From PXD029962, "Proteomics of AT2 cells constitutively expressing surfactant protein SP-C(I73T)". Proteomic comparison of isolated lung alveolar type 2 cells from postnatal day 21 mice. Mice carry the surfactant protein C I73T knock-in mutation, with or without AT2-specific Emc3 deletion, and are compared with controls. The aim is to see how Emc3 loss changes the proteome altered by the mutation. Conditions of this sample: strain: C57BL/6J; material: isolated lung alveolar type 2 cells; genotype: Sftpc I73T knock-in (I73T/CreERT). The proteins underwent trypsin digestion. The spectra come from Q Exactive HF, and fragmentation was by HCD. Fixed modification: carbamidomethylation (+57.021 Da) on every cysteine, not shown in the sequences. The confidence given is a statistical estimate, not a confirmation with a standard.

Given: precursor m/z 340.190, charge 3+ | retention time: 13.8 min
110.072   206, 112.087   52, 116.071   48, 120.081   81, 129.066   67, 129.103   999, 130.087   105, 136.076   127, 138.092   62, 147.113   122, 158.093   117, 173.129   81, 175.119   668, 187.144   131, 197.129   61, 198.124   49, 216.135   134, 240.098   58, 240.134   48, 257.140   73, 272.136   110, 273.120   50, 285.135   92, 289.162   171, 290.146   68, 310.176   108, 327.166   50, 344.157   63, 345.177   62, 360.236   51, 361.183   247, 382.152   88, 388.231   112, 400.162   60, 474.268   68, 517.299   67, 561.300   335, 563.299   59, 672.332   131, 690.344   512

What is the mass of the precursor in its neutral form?
(m/z − 1.00728) × 3 = 1017.548 Da.

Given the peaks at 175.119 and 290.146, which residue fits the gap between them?
Peak-to-peak difference 115.027; matches aspartate (D), residue mass 115.027.

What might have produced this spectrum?
ISKESLADR
Match confidence: firm, 99%

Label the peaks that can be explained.
| m/z | ion |
|---|---|
| 112.087 | immonium R-NH3 |
| 158.093 | y1-NH3 |
| 173.129 | a2 |
| 175.119 | y1 |
| 198.124 | internal SK-H2O |
| 216.135 | internal SK |
| 272.136 | y2-H2O |
| 273.120 | y2-NH3 |
| 290.146 | y2 |
| 327.166 | internal SKE-H2O |
| 344.157 | y3-NH3 |
| 345.177 | internal SKE |
| 361.183 | y3 |
| 474.268 | y4 |
| 561.300 | y5 |
| 672.332 | y6-H2O |
| 690.344 | y6 |

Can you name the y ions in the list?
y1, y2, y3, y4, y5 and y6.

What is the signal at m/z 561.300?
The ion y5 gives the peak at m/z 561.300; it corresponds to the last 5 residues (SLADR), charge 1+.

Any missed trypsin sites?
Yes, 1: after K3.

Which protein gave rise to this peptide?
Heterogeneous nuclear ribonucleoprotein U-like protein 2 (Hnrnpul2, Q00PI9), residues 387 to 395.